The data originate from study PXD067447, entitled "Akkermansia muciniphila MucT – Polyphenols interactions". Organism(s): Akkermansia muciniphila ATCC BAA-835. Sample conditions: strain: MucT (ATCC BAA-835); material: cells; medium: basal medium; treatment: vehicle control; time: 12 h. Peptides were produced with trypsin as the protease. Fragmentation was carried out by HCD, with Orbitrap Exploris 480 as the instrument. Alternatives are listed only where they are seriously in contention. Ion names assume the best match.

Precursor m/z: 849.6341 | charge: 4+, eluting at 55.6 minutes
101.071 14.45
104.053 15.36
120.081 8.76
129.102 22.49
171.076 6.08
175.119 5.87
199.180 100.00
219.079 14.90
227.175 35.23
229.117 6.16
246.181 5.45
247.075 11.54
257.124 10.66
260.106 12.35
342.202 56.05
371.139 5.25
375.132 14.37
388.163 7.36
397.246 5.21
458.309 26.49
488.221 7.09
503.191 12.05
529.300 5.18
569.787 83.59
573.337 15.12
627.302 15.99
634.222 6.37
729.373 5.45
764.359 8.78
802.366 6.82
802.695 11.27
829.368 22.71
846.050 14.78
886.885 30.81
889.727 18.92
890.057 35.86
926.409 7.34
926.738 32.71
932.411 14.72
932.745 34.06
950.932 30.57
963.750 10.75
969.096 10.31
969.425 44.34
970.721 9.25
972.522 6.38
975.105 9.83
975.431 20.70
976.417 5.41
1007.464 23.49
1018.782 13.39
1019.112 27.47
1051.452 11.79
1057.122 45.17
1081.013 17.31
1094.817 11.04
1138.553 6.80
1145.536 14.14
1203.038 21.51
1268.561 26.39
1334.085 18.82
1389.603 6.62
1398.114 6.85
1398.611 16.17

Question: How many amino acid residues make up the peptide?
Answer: Peptide length = 28 residues.

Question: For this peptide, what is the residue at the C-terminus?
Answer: Arginine [R].

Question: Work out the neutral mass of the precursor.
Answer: Multiplying (m/z − 1.00728) by 4 gives a neutral mass of 3394.507 Da.

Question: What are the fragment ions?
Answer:
175.12 → y1
458.31 → y4
573.34 → y5
1138.55 → y9
569.79 → y9^2
627.30 → y10^2
829.37 → y14^2
886.89 → y15^2
950.93 → y16^2
1007.46 → y17^2
1081.01 → y18^2
1145.54 → y19^2
1203.04 → y20^2
802.37 → y20^3
1268.56 → y21^2
846.05 → y21^3
1334.09 → y22^2
889.73 → y22^3
1398.11 → y23^2
932.41 → y23^3
975.11 → y24^3
1018.78 → y25^3
1057.12 → y26^3
1094.82 → y27^3
227.18 → b2
342.20 → b3
729.37 → b6
1389.60 → y23-17^2
199.18 → a2
219.08 → internal DM-28
229.12 → internal LD
247.08 → internal DM
257.12 → internal QQ
260.11 → internal MQ
375.13 → internal DMQ
388.16 → internal MQQ
488.22 → internal LDMQ
503.19 → internal DMQQ
101.07 → Q immonium
104.05 → M immonium
120.08 → F immonium
802.70 → y20^3 iso1
890.06 → y22^3 iso1
932.75 → y23^3 iso1
975.43 → y24^3 iso1
1019.11 → y25^3 iso1
1398.61 → y23^2 iso1

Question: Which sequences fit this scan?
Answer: ILDMQQMMDEFLKDSAMDDYRMDDIIGR [99%]

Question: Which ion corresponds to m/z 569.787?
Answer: The peak at m/z 569.787 is assigned to y9^2, which represents the last 9 residues (YRMDDIIGR), charge 2+.

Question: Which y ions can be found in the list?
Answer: y1, y4, y5, y9, y10, y14, y15, y16, y17, y18, y19, y20, y21, y22, y23, y24, y25, y26 and y27.

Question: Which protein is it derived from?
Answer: PDZ/DHR/GLGF domain protein (Amuc_1844, B2UN50), residues 192 to 219.

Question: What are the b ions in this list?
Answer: b2, b3 and b6.